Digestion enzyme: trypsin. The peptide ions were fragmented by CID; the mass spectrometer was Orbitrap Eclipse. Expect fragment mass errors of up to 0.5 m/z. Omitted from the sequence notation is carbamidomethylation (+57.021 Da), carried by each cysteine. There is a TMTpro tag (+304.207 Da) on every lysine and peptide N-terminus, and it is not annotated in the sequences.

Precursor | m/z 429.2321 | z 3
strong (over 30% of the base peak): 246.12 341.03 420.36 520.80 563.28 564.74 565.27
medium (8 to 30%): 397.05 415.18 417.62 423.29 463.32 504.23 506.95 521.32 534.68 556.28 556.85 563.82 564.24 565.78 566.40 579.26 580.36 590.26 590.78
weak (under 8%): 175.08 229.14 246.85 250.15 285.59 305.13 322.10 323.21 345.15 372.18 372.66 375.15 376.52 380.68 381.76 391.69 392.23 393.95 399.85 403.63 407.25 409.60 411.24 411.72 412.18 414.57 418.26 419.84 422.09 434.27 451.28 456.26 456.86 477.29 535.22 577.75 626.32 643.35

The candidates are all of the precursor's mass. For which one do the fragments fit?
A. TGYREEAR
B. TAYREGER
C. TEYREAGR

A, namely TGYREEAR. Matched b and y fragment ions: 11 for A, 6 for B and 4 for C.

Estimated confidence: almost certain
Explained peaks:
175.08	y(1)
246.12	y(2)
375.15	y(3)
423.29	precursor-H2O³⁺
463.32	b(2)
504.23	y(4)
520.80	b(6)²⁺
556.28	b(7)²⁺
626.32	b(3)